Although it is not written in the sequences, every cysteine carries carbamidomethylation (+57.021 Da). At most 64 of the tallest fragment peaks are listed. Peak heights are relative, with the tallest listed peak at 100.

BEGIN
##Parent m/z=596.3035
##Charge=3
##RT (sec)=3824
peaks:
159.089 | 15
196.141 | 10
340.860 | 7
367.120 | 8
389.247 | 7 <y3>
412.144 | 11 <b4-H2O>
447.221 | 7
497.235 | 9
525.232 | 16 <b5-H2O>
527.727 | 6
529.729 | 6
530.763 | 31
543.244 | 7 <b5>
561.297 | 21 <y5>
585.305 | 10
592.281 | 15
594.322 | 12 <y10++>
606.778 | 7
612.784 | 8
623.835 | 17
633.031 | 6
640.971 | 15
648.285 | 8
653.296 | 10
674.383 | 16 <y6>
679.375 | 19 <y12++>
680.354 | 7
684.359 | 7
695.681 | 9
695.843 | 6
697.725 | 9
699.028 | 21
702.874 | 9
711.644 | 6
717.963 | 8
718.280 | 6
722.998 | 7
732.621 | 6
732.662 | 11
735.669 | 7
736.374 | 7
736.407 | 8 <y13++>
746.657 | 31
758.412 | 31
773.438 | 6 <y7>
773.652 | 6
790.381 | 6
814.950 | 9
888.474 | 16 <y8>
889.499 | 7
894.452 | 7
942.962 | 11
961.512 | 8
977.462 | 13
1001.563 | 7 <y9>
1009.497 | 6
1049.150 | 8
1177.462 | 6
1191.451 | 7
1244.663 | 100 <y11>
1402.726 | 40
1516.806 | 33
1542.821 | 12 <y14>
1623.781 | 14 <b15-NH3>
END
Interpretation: EDANIGWLDVIGDNKK
Confidence: 0.99
Alternative assignments: none in contention
Molecular formula: C78H123N21O27
Mass error: -0.6 ppm
Backbone bonds with an ion: 11 of 15
Order not fixed by the main ion series: E1-D2, G12-D13, N14-K16

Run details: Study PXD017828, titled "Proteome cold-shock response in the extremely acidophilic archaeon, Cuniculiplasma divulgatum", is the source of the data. The sample was obtained from Cuniculiplasma divulgatum. Conditions of this sample: strain: S5 (JCM 30642T); material: cells; medium: modified DSMZ medium 88. Proteolytic enzyme: trypsin.